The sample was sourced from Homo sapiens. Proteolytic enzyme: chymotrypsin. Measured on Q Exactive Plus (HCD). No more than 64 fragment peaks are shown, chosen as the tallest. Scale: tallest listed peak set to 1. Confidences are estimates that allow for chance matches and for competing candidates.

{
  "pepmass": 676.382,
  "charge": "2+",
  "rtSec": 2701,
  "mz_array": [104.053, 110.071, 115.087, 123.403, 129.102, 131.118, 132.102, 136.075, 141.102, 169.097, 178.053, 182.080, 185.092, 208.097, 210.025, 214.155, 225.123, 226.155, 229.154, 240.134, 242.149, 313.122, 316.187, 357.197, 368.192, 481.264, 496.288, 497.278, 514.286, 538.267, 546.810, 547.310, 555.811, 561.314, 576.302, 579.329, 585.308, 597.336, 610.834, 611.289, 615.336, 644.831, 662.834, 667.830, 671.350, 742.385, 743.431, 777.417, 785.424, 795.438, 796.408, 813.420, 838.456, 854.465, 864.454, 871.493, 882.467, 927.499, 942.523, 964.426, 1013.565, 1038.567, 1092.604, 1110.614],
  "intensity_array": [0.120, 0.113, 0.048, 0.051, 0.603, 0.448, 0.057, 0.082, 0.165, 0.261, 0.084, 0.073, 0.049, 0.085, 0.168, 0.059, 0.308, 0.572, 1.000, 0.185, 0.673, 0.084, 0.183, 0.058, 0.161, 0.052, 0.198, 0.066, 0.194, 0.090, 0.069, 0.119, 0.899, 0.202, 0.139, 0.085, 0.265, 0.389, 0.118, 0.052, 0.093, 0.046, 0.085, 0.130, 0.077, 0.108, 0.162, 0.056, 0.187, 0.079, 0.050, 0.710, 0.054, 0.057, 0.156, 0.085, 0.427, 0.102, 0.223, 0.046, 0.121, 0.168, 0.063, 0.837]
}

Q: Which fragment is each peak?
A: y1 +L (132.102) | y2 +P (229.154) | y3 +S (316.187) | y5 +PT (514.286) | y6 +T (615.336) | y7 +K (743.431) | y8 +Q (871.493) | y9 +A (942.523) | y10 +A (1013.565) | y11 +P (1110.614) | y11^2 (555.811) | b2 +IQ (242.149) | b12^2 (610.834) | y8-17 (854.465) | y11-18 (1092.604) | y11-18^2 (546.810) | b2-17 (225.123) | a2 (214.155) | int(PA-28) (141.102) | int(PA) (169.097) | int(SP) (185.092) | int(PAA) (240.134) | int(QPAA) (368.192) | int(PAAQK) (496.288) | int(PAAQKT) (597.336)

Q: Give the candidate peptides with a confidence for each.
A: IQPAAQKTPTSPL [secure]
Probably co-isolated: ANTLRDAAPKMY, charge 2, m/z 675.85; its peaks: y1 (182.080) | y2 (313.122) | y4 (538.267) | b6 (671.350) | b7 (742.385) | b8 (813.420) | b10 (1038.567)